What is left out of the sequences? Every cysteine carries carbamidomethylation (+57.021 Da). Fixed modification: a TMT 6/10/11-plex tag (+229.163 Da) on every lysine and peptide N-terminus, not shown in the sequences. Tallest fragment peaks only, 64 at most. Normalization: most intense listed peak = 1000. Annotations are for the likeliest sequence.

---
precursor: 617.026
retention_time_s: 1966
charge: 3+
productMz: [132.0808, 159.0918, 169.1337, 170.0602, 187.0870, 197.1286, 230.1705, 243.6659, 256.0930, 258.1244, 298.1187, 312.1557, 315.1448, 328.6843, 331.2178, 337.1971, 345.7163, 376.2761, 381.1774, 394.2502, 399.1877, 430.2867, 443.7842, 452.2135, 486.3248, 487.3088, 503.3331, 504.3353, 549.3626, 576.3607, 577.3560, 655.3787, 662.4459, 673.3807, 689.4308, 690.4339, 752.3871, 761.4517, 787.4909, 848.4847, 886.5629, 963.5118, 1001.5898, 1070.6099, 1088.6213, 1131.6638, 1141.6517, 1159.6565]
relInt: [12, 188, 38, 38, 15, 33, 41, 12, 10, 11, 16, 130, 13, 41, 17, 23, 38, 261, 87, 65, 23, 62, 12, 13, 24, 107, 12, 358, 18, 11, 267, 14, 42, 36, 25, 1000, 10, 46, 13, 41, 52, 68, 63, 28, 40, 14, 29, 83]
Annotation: 376.2761 = y1 +K, 504.3353 = y2 +Q, 761.4517 = y4 +AW, 848.4847 = y5 +S, 963.5118 = y6 +D, 331.2178 = b1 +T, 430.2867 = b2 +V, 577.3560 = b3 +F, 690.4339 = b4 +L, 787.4909 = b5 +P, 886.5629 = b6 +V, 1001.5898 = b7 +D, 1088.6213 = b8 +S, 1159.6565 = b9 +A, 486.3248 = y2-H2O, 487.3088 = y2-NH3, 337.1971 = y3-NH3(2+), 1070.6099 = b8-H2O, 1141.6517 = b9-H2O, 549.3626 = a3, 662.4459 = a4, 1131.6638 = a9, 169.1337 = int(PV-CO), 197.1286 = int(PV), 258.1244 = int(AW), 312.1557 = int(PVD), 315.1448 = int(WQ), 399.1877 = int(PVDS), 159.0918 = immonium W, 230.1705 = intact tag
Candidate: TVFLPVDSAWQK
Match confidence: firm, 99%
Matched intensity: 87%
Bond coverage: 11 of 11
Observed mass: 1848.056 Da
Order not fixed by the main ion series: none

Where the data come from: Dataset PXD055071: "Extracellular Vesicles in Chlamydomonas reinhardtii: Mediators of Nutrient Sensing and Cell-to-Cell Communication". Sample from Chlamydomonas reinhardtii. Sample conditions: material: extracellular vesicles from culture medium. The peptides result from digestion with trypsin. Instrument used: Orbitrap Fusion. Fragmentation used: HCD.